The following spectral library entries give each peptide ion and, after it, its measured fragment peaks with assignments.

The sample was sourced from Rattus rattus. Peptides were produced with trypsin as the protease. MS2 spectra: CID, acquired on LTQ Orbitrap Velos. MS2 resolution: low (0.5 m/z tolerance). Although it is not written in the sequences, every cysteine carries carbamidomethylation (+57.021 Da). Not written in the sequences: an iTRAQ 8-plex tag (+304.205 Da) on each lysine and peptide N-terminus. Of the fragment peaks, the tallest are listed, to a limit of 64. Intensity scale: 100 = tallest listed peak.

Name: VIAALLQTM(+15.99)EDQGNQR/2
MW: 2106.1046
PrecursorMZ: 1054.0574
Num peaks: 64
376.38 4 a1+
404.34 23 b1+
474.23 4 y4+
517.40 16 b2+
584.33 5 y5-H2O+
585.32 6 y5-NH3+
588.46 20 b3+
602.38 28 y5+
603.37 7 y5+ 13C
659.55 22 b4+
660.56 5 b4+ 13C
717.40 6 y6+
772.65 26 b5+
773.70 8 b5+ 13C
846.47 5 y7+
885.73 22 b6+
886.73 6 b6+ 13C
929.47 4
993.44 6 y8+
1013.20 8
1013.85 21 b7+
1014.76 8 b7+ 13C
1022.42 100
1023.23 12
1030.53 6
1094.48 13 y9+
1095.51 6 y9+ 13C
1114.69 5 b8+
1141.57 8
1158.58 8
1205.54 8 y10-NH3+
1206.67 4 y10-NH3+ 13C
1222.53 9 y10+
1223.55 6 y10+ 13C
1271.63 10
1272.63 7
1335.62 14 y11+
1336.64 10 y11+ 13C
1384.72 7
1385.73 5
1441.81 6
1442.88 4
1448.70 8 y12+
1449.75 5 y12+ 13C
1455.76 7
1456.71 5
1505.84 10 b11+
1506.87 7 b11+ 13C
1519.73 10 y13+
1520.77 7 y13+ 13C
1526.79 9
1527.80 6
1590.75 12 y14+
1591.81 7 y14+ 13C
1639.84 16
1640.86 12
1641.89 4
1703.87 15 y15+
1704.85 14 y15+ 13C
1705.87 5
1738.93 7
1739.90 7
1803.00 7
1804.04 8
Certainty: 0.99

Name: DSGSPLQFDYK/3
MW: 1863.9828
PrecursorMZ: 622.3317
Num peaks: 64
183.14 4
201.16 7
203.23 4
211.13 4
219.20 8
263.21 5
305.26 4
307.88 8 y2++
339.29 31
340.33 4
365.80 21
374.61 14 b5++
375.28 4
391.24 6
417.20 4
420.28 14 b1+
422.42 6 b6-H2O++
426.19 6
429.94 4
431.32 26 b6++
438.91 18 y4++
439.86 4
450.33 6
451.36 97 y1+
452.35 15 y1+ 13C
486.39 22 b7-H2O++
493.96 18 y5-H2O++
495.22 25 b7++
495.87 10
502.94 13 y5++
507.35 6 b2+
559.95 9
564.23 6 b3+
568.90 56 b8++
570.02 4
584.22 4
626.25 8 b9++
626.98 7
633.34 32 b4-H2O+
634.40 6 b4-H2O+ 13C
650.46 6
651.35 100 b4+ or y8++
652.34 18
699.07 7 b10-H2O++
708.08 29 b10++
711.44 6 y3-H2O+
728.62 6
729.45 67 y3+
730.45 17
781.12 25
815.34 3
822.22 5
823.22 14
824.20 21
858.49 9 y4-H2O+
861.52 37 b6+
862.50 10 b6+ 13C
876.53 57 y4+
877.52 20 y4+ 13C
989.54 37 b7+
990.54 12 b7+ 13C
1004.57 7 y5+
1251.57 9 b9+
1252.57 6 b9+ 13C
Certainty: 0.99

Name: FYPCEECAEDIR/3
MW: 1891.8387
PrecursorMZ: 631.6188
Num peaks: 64
258.13 5
288.29 41 y2+
289.27 4
305.32 5
382.37 6 y6++
387.18 10
403.34 18 y3+
404.31 6 y3+ 13C
418.36 5
424.37 8 a1+
437.03 6
446.93 5 y7++
451.41 11
452.33 100 b1+
453.33 14 b1+ 13C
455.74 5
501.40 6
516.13 23
517.28 9
532.24 34 y4+
533.21 10 y4+ 13C
565.63 5
566.36 5
585.21 6
586.33 4
587.36 66 a2+
588.36 15
595.46 4
598.26 4
600.48 5
603.36 35 y5+
604.37 11 y5+ 13C
636.04 13
640.05 68 y10++
640.82 8
676.19 10
679.29 5
681.46 6 b8++
721.57 26 y11++
745.72 9 b9++
746.43 11
763.40 36 y6+
764.42 10 y6+ 13C
803.60 24 b10++
845.60 5
846.61 4
860.13 28 b11++
872.50 9 b4+
876.37 6
892.47 21 y7+
893.52 8 y7+ 13C
958.63 6
975.58 14
976.60 4
991.35 13
992.43 6
1001.44 10 b5+
1002.55 5 b5+ 13C
1003.41 4
1021.44 12 y8+
1022.53 5 y8+ 13C
1130.53 7 b6+
1131.59 5 b6+ 13C
1154.45 4
Certainty: 0.99